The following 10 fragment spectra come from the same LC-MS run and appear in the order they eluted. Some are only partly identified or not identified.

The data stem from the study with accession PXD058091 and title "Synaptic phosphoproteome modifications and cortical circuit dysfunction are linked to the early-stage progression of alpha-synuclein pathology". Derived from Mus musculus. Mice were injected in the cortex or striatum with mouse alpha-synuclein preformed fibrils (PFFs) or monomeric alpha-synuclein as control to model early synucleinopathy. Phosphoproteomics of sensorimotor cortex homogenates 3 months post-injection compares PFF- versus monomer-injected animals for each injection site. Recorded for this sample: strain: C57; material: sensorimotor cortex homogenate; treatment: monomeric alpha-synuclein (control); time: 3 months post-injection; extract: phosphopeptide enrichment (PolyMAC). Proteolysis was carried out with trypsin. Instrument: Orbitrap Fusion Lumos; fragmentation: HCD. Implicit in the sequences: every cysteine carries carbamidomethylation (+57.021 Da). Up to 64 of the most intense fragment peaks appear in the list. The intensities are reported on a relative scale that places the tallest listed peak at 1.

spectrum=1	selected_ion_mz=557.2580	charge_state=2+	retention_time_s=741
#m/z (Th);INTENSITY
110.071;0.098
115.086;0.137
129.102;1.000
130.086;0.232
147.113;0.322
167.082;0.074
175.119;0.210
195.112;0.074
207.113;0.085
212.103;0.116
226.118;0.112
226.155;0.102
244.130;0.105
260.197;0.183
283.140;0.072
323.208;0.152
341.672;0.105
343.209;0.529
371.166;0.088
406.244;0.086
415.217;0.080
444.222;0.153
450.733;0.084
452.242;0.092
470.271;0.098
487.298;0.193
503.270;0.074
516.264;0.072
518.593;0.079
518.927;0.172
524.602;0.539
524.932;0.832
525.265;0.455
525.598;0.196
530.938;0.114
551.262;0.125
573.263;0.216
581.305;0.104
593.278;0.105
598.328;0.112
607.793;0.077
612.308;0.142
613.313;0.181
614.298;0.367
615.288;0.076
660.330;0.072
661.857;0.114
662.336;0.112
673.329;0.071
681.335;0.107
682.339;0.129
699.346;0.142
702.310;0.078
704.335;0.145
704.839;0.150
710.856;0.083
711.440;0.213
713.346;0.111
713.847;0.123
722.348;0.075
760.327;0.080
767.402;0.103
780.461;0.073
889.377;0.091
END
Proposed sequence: no peptide assigned

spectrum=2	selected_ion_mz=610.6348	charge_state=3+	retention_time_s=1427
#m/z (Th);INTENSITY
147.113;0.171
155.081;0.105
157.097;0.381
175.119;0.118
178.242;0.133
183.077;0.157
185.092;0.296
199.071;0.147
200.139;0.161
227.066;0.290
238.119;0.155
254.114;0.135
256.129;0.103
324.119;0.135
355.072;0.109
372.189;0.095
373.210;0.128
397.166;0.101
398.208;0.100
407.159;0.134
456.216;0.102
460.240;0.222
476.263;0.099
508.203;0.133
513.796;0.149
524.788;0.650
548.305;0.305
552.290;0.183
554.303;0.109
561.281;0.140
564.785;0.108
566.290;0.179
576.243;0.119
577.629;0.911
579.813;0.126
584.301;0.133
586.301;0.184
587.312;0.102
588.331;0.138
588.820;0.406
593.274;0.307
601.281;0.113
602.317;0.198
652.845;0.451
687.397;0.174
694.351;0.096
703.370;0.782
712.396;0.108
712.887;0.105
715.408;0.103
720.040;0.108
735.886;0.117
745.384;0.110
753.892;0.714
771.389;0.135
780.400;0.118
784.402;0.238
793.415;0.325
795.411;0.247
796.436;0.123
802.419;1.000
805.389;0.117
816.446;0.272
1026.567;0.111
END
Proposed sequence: unknown

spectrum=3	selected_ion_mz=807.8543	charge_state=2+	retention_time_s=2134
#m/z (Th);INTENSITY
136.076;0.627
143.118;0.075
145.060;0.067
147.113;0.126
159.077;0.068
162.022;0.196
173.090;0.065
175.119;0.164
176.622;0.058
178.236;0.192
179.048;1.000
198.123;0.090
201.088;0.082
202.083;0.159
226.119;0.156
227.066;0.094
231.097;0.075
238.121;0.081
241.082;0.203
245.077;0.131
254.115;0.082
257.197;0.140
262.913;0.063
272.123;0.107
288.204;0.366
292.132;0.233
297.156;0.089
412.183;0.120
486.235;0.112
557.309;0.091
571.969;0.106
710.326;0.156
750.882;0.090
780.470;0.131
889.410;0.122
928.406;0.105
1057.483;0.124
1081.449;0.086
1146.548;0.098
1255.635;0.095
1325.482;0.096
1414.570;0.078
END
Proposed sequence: none found

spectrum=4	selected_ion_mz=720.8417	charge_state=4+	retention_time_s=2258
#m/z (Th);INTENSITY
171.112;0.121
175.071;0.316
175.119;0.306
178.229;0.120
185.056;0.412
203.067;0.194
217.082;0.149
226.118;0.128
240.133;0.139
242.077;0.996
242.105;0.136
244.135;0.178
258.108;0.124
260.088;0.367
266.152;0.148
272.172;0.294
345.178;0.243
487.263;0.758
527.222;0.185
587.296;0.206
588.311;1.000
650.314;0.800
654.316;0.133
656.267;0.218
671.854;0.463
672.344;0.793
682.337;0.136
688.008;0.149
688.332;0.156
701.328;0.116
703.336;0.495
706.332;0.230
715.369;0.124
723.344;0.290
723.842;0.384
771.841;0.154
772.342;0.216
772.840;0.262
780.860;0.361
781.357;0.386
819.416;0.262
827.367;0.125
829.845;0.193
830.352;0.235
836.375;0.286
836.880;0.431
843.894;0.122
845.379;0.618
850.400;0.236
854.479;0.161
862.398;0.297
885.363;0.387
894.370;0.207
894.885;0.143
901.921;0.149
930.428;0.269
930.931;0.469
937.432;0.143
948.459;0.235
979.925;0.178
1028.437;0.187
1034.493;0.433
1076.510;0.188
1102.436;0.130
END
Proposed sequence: unidentified

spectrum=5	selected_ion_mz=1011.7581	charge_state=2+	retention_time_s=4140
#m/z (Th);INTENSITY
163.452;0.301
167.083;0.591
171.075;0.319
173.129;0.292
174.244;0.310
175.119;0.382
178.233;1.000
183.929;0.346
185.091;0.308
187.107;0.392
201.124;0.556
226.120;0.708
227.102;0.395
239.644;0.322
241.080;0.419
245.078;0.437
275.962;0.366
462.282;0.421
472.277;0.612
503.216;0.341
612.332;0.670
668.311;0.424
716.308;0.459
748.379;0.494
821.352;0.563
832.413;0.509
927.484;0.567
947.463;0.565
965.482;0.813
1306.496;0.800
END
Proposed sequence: no reliable match

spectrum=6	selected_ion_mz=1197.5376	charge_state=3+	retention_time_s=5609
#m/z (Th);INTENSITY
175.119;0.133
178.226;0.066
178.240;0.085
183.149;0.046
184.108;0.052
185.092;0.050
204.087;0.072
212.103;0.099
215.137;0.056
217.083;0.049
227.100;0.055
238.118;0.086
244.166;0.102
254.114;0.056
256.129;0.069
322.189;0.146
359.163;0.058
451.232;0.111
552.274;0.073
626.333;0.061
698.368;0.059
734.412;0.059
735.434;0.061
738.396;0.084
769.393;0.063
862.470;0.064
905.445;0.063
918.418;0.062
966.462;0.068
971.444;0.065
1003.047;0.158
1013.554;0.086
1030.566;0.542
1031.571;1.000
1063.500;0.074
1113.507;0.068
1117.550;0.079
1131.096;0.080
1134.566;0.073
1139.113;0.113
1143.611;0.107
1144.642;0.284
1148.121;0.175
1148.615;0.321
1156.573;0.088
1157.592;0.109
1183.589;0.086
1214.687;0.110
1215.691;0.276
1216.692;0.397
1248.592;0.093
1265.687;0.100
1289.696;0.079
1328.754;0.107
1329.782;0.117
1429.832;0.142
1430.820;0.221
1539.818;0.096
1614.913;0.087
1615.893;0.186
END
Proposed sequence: none found

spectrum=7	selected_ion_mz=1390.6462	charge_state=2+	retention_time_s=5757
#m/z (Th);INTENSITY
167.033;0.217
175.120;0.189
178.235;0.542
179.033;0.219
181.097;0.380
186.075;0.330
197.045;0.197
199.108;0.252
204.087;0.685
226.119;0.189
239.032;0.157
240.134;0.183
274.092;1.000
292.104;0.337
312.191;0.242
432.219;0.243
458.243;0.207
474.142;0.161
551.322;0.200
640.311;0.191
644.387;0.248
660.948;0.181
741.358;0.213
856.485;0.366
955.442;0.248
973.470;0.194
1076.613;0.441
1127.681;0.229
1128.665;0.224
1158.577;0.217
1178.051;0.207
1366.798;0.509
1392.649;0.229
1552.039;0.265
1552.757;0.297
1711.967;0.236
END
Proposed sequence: none found

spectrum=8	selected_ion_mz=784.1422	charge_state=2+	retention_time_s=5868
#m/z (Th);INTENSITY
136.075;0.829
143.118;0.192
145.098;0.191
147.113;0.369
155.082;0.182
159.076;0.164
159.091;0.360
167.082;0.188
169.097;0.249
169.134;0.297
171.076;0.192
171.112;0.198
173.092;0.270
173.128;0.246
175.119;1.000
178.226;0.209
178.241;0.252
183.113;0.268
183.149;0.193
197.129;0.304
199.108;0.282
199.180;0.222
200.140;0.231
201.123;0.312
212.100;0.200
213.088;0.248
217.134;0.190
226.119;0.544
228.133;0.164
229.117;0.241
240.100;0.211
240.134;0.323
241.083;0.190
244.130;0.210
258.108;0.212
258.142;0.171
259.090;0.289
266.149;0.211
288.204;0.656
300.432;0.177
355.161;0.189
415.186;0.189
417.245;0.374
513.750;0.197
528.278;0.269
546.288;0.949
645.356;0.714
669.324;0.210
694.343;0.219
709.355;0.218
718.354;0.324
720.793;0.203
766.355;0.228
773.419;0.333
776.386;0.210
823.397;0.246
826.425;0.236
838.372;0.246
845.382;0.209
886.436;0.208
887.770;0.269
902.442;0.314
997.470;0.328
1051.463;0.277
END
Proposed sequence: unassigned

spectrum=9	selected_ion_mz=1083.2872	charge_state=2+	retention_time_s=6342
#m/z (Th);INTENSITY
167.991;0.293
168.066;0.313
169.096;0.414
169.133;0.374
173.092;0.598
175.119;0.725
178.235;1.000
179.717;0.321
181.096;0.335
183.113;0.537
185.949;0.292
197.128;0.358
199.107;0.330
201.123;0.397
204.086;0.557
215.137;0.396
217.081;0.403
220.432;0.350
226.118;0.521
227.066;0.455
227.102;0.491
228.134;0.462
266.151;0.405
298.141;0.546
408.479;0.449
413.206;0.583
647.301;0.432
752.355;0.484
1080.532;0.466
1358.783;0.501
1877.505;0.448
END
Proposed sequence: none found

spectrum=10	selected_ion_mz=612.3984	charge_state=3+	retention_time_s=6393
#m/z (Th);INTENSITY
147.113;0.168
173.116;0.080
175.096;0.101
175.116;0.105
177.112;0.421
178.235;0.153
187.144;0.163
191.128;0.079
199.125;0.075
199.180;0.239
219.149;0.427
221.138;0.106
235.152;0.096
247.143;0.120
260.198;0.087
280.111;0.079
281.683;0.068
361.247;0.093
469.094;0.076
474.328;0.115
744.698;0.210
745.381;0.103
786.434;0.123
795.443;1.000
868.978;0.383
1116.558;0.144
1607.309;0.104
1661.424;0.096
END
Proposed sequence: unknown